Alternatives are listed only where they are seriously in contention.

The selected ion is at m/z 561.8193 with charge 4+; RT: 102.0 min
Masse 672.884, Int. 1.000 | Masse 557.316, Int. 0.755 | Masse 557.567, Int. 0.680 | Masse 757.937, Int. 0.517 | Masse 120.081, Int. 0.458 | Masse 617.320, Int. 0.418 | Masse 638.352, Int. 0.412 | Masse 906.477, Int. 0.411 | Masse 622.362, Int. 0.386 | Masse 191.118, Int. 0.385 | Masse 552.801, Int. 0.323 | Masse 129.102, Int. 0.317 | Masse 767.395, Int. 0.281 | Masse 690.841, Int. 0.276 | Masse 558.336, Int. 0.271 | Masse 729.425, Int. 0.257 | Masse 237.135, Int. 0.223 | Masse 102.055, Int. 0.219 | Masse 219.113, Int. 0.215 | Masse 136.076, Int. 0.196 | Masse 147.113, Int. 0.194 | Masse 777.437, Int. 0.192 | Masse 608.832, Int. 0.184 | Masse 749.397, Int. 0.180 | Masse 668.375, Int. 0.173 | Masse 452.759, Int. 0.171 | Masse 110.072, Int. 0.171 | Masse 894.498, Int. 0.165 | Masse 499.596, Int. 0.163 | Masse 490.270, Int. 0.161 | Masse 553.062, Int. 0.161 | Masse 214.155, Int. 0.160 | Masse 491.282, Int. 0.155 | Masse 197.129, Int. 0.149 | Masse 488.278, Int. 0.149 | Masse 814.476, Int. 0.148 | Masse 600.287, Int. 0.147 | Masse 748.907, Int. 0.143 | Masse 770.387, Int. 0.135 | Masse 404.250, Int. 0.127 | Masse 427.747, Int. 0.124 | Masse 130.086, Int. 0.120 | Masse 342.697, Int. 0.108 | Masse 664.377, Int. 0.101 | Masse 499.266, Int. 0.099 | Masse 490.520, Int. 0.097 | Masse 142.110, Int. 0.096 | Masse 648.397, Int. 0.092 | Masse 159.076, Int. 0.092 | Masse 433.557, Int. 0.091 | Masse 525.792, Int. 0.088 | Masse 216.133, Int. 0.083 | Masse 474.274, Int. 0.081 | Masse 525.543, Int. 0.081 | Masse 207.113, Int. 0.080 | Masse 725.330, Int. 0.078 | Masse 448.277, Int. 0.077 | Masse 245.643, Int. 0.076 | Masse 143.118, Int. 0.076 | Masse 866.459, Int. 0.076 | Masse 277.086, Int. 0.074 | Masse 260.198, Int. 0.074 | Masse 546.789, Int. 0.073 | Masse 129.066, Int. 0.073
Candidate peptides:
  QISKC[+57.0215]LGLTEAQTRELRLK (confident, 99%)
Mods: carbamidomethylation on C5; Calculated mass: 2243.2420 Da; Mass error: +2.7 ppm; Neutral mass: 2243.248 Da; Order taken from the database: Q1-I2, S3-K4, E10-R17
Fragment ions:
mz,ion
672.884,y11++
557.316,precursor-H2O++++
557.567,precursor-NH3++++
757.937,y13++
906.477,b16-NH3++
622.362,y10++
129.102,y1-H2O
729.425,y12++
102.055,immonium E
147.113,y1
668.375,y17+++
894.498,y15++
214.155,a2
814.476,y14++
600.287,b5-NH3
770.387,b7-NH3
130.086,y1-NH3
664.377,y11-NH3++
216.133,int(SK)
260.198,y2

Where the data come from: The specimen is from Homo sapiens. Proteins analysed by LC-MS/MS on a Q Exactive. Sample conditions: method: Q Exactive, LC-MS/MS. Proteins were cut into peptides with trypsin. Frag. method: HCD.